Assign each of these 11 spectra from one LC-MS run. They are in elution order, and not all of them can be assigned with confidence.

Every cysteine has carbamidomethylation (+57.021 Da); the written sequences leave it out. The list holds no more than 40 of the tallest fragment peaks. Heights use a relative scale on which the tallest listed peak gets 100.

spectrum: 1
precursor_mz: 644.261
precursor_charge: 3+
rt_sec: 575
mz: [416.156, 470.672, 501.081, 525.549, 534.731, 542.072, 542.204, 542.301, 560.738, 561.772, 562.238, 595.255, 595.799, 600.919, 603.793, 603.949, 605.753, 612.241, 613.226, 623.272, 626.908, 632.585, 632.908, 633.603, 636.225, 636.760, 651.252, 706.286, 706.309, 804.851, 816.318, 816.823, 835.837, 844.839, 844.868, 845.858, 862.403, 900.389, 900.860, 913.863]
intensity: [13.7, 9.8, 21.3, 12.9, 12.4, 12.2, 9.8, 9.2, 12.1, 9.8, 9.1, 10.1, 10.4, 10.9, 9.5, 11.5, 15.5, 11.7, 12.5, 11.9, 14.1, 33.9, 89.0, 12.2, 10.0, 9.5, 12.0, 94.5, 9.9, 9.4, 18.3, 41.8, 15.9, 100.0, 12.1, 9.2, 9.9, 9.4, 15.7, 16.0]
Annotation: 562.238: y10++; 605.753: y11++; 706.286: y14++; 816.318: y16++; 844.839: y17++; 835.837: y17-H2O++
Ranking:
- NQGGYGGSSSSSSY(+79.97)GSGRR [0.85]
Chemical formula: C72H112N27O34P
Share of listed intensity explained: 33%
Order not fixed by the main ion series: N1-Q2, G4-Y5, G6-S8, S10-R19

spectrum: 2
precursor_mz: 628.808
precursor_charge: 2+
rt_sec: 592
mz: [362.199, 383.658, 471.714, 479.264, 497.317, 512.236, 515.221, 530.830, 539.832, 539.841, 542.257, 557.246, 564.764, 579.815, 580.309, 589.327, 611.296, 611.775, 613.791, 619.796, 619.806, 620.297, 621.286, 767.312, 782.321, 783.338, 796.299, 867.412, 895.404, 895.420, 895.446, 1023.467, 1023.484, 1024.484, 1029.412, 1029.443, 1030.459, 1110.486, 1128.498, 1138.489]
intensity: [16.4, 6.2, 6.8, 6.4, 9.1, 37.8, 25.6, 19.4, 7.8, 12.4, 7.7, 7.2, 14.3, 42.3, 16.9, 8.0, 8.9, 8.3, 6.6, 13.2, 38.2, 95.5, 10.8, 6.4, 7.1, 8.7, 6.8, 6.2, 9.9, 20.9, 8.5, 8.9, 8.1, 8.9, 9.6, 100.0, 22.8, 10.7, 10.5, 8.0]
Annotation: 362.199: y3; 471.714: y7++; 1029.443: y8; 515.221: y8++; 1128.498: y9; 564.764: y9++; 782.321: b6; 895.404: b7; 1023.467: b8; 512.236: b8++; 1110.486: b9; 867.412: a7; 579.815: prec-H3PO4++; 619.796: prec-H2O++; 620.297: prec-NH3++
Ranking:
- KVSY(+79.97)SHIQSK [0.99]
Chemical formula: C52H86N15O19P
Share of listed intensity explained: 59%
Order not fixed by the main ion series: Y4-H6

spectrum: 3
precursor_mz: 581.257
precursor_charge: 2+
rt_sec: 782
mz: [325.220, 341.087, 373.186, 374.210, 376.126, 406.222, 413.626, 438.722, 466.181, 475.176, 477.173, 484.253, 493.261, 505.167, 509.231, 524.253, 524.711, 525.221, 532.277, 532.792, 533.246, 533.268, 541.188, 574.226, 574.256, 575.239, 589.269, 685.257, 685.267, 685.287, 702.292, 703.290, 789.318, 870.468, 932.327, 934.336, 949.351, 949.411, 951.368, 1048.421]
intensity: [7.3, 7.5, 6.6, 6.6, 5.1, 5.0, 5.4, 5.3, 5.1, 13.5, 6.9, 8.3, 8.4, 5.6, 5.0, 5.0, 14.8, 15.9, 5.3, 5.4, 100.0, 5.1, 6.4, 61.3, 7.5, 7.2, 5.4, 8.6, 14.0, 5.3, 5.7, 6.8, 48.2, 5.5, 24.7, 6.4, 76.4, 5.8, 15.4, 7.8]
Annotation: 477.173: y3; 574.226: y4; 702.292: y5; 789.318: y6; 949.351: y7; 475.176: y7++; 1048.421: y8; 524.711: y8++; 373.186: b3; 685.257: y5-NH3; 932.327: y7-NH3; 466.181: y7-H2O++; 341.087: internal PY(+79.97); 376.126: internal CSQ
Ranking:
- IVCSQPY(+79.97)SK [0.99]
Chemical formula: C47H77N12O18PS
Share of listed intensity explained: 51%
Order not fixed by the main ion series: Y7-K9

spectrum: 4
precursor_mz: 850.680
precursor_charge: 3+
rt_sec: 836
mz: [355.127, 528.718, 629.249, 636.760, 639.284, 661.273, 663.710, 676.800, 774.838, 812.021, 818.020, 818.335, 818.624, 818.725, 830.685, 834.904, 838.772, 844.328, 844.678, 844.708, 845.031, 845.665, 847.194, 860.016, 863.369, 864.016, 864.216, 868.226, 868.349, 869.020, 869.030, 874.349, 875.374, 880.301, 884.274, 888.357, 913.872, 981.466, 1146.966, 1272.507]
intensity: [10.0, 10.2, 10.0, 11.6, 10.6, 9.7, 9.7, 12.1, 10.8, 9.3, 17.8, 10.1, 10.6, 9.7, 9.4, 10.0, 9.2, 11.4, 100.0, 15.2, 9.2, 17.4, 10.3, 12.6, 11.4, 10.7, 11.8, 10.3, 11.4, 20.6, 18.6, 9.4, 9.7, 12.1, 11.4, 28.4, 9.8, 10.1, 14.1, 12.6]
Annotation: 888.357: y14++; 1146.966: y19++; 355.127: b3-H2O; 818.020: prec-H3PO4+++; 844.678: prec-H2O+++
Ranking:
- EQDSEVSEDTKS(+79.97)EEKETEENK [0.25]
- EQDSEVSEDTKSEEKET(+79.97)EENK [0.15]
- EQDSEVS(+79.97)EDTKSEEKETEENK [0.10]
- EQDSEVSEDT(+79.97)KSEEKETEENK [0.05]
Localization is not certain.

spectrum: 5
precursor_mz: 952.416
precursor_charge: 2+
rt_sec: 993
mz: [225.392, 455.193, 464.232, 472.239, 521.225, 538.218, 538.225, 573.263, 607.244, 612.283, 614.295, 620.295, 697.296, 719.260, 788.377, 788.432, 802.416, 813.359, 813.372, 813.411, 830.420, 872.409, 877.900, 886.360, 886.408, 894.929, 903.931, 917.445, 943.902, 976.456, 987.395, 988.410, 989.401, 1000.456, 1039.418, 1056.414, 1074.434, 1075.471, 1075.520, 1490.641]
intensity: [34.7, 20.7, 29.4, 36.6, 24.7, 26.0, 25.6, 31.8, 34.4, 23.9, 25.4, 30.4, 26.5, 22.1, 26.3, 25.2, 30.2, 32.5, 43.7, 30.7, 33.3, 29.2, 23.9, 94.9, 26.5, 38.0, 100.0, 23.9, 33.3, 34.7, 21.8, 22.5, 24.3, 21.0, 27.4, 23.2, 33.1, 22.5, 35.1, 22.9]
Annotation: 464.232: y4; 886.360: y8; 987.395: y9; 1074.434: y10; 573.263: b5; 917.445: b9; 620.295: y6-H3PO4; 788.377: y8-H3PO4; 976.456: y10-H3PO4; 1056.414: y10-H2O; 1075.520: y11-H3PO4; 455.193: b4-NH3; 813.372: b8-NH3; 1000.456: b10-H2O; 943.902: prec-NH3++
Ranking:
- QNQTTSAVSTPASS(+79.97)ETSK [0.35]
- QNQTTSAVSTPASSETS(+79.97)K [0.30]
- QNQTTSAVSTPAS(+79.97)SETSK [0.15]
- QNQTTSAVSTPASSET(+79.97)SK [0.05]
Localization is not certain.

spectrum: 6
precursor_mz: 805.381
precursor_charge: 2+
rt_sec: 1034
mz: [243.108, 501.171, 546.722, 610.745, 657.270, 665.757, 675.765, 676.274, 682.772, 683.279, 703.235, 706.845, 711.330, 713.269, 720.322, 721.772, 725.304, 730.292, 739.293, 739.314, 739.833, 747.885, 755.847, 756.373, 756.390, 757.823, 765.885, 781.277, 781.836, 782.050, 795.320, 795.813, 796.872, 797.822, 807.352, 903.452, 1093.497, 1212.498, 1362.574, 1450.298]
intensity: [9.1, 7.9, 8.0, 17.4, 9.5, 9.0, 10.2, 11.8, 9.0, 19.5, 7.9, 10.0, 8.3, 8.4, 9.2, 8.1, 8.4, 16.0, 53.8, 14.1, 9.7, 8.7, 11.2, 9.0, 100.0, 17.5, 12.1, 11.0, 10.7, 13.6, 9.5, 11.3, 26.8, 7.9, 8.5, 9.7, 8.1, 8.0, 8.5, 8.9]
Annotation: 1212.498: y11; 720.322: y13++; 755.847: y14++; 1093.497: b10; 1362.574: b13; 711.330: y13-H2O++; 706.845: y14-H3PO4++; 756.390: prec-H3PO4++; 796.872: prec-NH3++
Ranking:
- VAKVS(+79.97)QGVEDGPDTK [0.90]
Chemical formula: C64H109N18O28P
Share of listed intensity explained: 34%
Order not fixed by the main ion series: K3-V4, S5-D10, G11-D13, T14-K15

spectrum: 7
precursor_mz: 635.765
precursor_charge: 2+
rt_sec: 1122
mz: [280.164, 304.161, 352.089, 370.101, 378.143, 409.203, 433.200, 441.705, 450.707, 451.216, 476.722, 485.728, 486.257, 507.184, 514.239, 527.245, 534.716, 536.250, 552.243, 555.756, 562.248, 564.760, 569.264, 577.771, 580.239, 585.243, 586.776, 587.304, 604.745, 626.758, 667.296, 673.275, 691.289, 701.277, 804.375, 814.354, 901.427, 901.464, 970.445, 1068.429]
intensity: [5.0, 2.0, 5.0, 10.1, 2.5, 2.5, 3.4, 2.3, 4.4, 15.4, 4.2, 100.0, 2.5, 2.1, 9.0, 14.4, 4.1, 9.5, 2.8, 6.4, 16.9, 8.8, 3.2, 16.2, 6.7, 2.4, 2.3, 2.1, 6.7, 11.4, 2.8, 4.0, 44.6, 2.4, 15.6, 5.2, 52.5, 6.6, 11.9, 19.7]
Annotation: 304.161: y2; 433.200: y3; 562.248: y4; 691.289: y5; 804.375: y6; 901.427: y7; 451.216: y7++; 1068.429: y8; 534.716: y8++; 585.243: y9++; 370.101: b3; 580.239: b5; 673.275: y5-H2O; 970.445: y8-H3PO4; 485.728: y8-H3PO4++; 536.250: y9-H3PO4++; 352.089: b3-H2O; 552.243: a5; 586.776: prec-H3PO4++; 626.758: prec-H2O++; 378.143: internal S(+79.97)PL; 507.184: internal S(+79.97)PLE
Ranking:
- TTS(+79.97)PLEEEER [0.99]
Chemical formula: C48H80N13O25P
Share of listed intensity explained: 77%
Order not fixed by the main ion series: E9-R10

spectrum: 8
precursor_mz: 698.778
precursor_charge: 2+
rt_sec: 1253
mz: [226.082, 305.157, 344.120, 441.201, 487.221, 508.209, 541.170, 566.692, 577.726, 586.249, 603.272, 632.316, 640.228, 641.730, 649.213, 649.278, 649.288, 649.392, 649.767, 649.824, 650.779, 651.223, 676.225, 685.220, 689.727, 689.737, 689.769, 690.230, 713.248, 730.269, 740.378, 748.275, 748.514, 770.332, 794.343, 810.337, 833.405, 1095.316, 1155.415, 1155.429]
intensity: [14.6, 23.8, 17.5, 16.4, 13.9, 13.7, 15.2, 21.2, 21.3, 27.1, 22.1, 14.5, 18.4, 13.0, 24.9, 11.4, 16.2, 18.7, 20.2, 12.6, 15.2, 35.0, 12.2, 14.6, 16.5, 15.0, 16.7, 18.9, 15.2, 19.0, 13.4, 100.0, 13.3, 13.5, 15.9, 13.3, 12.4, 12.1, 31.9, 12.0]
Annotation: 651.223: y4; 748.275: y5; 577.726: y8++; 649.278: b5; 730.269: y5-H2O; 689.769: prec-H2O++
Ranking:
- EIENYPTCY(+79.97)K [0.90]
Chemical formula: C58H86N13O23PS
Share of listed intensity explained: 26%
Order not fixed by the main ion series: E1-I2, E3-Y5, T7-K10

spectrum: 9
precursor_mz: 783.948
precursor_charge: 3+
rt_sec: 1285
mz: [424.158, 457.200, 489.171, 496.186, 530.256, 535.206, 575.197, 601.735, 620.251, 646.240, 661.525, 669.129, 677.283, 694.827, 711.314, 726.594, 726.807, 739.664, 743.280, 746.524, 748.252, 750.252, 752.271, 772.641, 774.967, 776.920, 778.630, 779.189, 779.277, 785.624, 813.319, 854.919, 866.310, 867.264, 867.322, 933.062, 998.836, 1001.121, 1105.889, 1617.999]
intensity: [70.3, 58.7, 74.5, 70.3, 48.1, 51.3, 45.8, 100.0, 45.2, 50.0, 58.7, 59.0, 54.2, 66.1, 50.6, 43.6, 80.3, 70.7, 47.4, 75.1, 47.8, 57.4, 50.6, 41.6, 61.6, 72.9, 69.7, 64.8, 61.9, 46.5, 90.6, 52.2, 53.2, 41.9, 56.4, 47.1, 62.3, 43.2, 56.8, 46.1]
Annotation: 646.240: y6; 424.158: y9++; 496.186: y11++; 601.735: y14++; 620.251: b6; 677.283: b7
Ranking:
- NMGGPYGGGNY(+79.97)GPGGSGGSGGY(+79.97)GGR [0.40]
- NMGGPY(+79.97)GGGNYGPGGSGGSGGY(+79.97)GGR [0.20]
- NMGGPYGGGNYGPGGSGGS(+79.97)GGY(+79.97)GGR [0.20]
- NMGGPYGGGNYGPGGS(+79.97)GGSGGY(+79.97)GGR [0.05]
Localization is not certain.

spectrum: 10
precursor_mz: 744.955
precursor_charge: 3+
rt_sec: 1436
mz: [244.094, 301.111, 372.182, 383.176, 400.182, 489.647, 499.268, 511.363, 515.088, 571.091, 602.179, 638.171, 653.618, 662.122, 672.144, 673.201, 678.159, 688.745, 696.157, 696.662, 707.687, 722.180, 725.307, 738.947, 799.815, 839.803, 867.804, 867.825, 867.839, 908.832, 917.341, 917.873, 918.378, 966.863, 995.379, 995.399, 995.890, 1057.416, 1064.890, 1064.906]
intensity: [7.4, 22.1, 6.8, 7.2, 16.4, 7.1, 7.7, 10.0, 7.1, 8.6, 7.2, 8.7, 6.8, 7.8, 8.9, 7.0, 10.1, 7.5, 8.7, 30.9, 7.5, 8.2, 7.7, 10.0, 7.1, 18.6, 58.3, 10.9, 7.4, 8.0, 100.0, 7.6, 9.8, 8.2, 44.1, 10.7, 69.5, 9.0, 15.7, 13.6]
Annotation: 688.745: y9++; 867.804: y13++; 917.341: y14++; 966.863: y15++; 995.379: y16++; 244.094: b2; 301.111: b3; 400.182: b4; 908.832: y14-NH3++; 725.307: b8-NH3; 738.947: prec-H2O+++; 995.890: y16++ 13C
Ranking:
- NEGVVGGEDY(+79.97)EEVDRY(+79.97)SR [0.85]
Chemical formula: C86H131N25O41P2
Share of listed intensity explained: 56%
Order not fixed by the main ion series: N1-E2, G6-D9, Y10-R18

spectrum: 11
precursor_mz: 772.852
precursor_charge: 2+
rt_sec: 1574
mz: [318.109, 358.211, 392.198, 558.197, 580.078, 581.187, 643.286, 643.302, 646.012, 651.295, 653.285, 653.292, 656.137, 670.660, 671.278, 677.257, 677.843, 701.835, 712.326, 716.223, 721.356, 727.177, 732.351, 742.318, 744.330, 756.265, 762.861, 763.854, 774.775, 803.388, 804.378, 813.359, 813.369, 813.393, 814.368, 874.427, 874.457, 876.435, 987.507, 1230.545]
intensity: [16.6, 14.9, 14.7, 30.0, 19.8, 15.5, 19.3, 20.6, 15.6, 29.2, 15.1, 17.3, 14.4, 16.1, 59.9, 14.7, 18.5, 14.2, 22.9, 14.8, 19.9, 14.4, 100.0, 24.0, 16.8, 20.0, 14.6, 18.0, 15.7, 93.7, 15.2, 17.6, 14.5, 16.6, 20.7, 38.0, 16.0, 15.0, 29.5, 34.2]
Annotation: 732.351: y8; 803.388: y9; 874.427: y10; 987.507: y11; 1230.545: y12; 651.295: y13++; 558.197: b5; 671.278: b6; 742.318: b7; 813.359: b8; 643.286: a6; 763.854: prec-H2O++
Ranking:
- SGVAY(+79.97)IAAPSGSAADK [0.90]
Chemical formula: C63H102N17O26P
Share of listed intensity explained: 51%
Order not fixed by the main ion series: S1-V3, P9-K16

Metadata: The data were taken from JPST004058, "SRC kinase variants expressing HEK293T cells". The sample was sourced from Homo sapiens. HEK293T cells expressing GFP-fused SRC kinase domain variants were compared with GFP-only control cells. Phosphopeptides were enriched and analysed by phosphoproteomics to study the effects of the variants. Lysate digested with EasyPep Mini kit; phosphopeptides enriched with High-Select TiO2 kit; LC-MS/MS. Experimental condition: strain: HEK293T; material: cell lysate; extract: TiO2 phosphopeptide enrichment. Enzymatic digestion was performed using trypsin.